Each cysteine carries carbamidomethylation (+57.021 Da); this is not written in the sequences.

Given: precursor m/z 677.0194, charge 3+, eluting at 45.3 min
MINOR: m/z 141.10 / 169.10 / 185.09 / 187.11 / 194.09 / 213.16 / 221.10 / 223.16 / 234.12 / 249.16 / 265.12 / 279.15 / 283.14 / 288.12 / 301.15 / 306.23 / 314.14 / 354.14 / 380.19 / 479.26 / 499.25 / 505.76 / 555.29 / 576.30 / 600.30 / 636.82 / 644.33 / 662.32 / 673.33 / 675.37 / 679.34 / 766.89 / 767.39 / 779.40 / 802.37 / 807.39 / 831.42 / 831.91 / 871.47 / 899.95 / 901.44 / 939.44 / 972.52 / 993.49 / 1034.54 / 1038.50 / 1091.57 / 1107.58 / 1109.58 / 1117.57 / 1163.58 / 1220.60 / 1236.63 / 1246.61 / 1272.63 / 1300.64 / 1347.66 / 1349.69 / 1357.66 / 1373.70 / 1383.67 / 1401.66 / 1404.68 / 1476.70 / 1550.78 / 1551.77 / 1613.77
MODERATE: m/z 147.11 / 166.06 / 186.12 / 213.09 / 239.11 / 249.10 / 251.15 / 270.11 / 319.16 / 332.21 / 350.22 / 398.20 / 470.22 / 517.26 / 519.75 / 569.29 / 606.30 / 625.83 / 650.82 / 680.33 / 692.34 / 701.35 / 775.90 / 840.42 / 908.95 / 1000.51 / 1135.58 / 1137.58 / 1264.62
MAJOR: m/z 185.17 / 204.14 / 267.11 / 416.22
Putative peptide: VIHESSNLRDVVYTPDGK [0.99]
Calculated mass: 2028.0276 Da | Matched intensity: 67% | Bonds covered: 12 of 17
Peak assignments:
m/z 147.11: y(1)
m/z 185.09: internal-PD-CO
m/z 185.17: a(2)
m/z 186.12: y(2)-H2O
m/z 187.11: y(2)-NH3
m/z 204.14: y(2)
m/z 213.09: internal-PD
m/z 213.16: b(2)
m/z 223.16: internal-IH-CO
m/z 239.11: internal-HE-CO
m/z 249.10: internal-HE-H2O
m/z 251.15: internal-IH
m/z 265.12: internal-YT
m/z 267.11: internal-HE
m/z 270.11: internal-PDG
m/z 301.15: y(3)-H2O
m/z 314.14: internal-TPD
m/z 319.16: y(3)
m/z 332.21: b(3)-H2O
m/z 350.22: b(3)
m/z 354.14: internal-HES
m/z 380.19: internal-IHE
m/z 398.20: y(4)-H2O
m/z 416.22: y(4)
m/z 479.26: b(4)
m/z 499.25: y(5)-H2O
m/z 517.26: y(5)
m/z 576.30: b(10)++
m/z 606.30: y(16)+++
m/z 625.83: b(11)++
m/z 662.32: y(6)-H2O
m/z 675.37: b(12)++
m/z 680.33: y(6)
m/z 766.89: y(14)-H2O++
m/z 767.39: y(14)-NH3++
m/z 775.90: y(14)++
m/z 779.40: y(7)
m/z 831.42: y(15)-H2O++
m/z 831.91: y(15)-NH3++
m/z 840.42: y(15)++
m/z 899.95: y(16)-H2O++
m/z 908.95: y(16)++
m/z 993.49: y(9)
m/z 1550.78: y(14)

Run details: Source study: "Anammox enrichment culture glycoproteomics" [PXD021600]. The study covers Candidatus Kuenenia stuttgartensis and Candidatus Brocadia sapporoensis. Experimental condition: material: enrichment culture biomass. Protein digestion was performed with trypsin. Instrument = Q Exactive; fragmentation = HCD.